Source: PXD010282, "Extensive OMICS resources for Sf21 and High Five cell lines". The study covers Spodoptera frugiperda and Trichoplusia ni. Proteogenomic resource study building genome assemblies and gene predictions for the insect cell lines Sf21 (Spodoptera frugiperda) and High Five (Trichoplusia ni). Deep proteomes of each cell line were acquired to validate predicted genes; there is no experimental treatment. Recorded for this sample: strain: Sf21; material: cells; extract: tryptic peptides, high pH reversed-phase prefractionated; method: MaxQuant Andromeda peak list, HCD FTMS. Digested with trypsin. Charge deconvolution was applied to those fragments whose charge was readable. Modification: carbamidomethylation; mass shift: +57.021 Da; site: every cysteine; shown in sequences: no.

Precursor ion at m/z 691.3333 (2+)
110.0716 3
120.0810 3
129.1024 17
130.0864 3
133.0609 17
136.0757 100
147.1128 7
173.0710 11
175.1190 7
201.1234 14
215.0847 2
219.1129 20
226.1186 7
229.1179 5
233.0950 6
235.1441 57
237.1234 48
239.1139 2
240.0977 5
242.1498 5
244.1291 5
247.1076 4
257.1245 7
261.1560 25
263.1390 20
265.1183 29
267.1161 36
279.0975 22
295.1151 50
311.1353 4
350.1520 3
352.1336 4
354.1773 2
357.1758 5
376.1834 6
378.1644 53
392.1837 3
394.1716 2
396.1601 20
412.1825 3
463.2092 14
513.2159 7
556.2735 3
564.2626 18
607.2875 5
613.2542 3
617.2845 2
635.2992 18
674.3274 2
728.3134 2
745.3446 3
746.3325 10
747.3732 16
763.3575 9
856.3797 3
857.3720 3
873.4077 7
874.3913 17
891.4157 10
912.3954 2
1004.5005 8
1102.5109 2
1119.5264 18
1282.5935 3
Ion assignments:
mz,ion
147.1128,y1
261.1560,y2
376.1834,y3
564.2626,y5
635.2992,y6
763.3575,y7
891.4157,y8
1004.5005,y9
1119.5264,y10
1282.5935,y11
263.1390,b2
378.1644,b3
747.3732,b6
129.1024,y1-H2O
130.0864,y1-NH3
244.1291,y2-NH3
617.2845,y6-H2O
745.3446,y7-H2O
746.3325,y7-NH3
873.4077,y8-H2O
874.3913,y8-NH3
1102.5109,y10-NH3
235.1441,a2
201.1234,int. DI-CO
229.1179,int. DI
242.1498,int. IQ
257.1245,int. QQ
279.0975,int. YD
357.1758,int. DIQ
392.1837,int. YDI
136.0757,Y immonium
Hits:
* VYDIQQATSDNK (confidence 99%)
Formula: C58H92N16O23; Share of listed intensity explained: 60%; Cleavages seen: 10 of 11; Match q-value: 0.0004; Neutral mass: 1380.652 Da; Residues the ladder does not order: T8-S9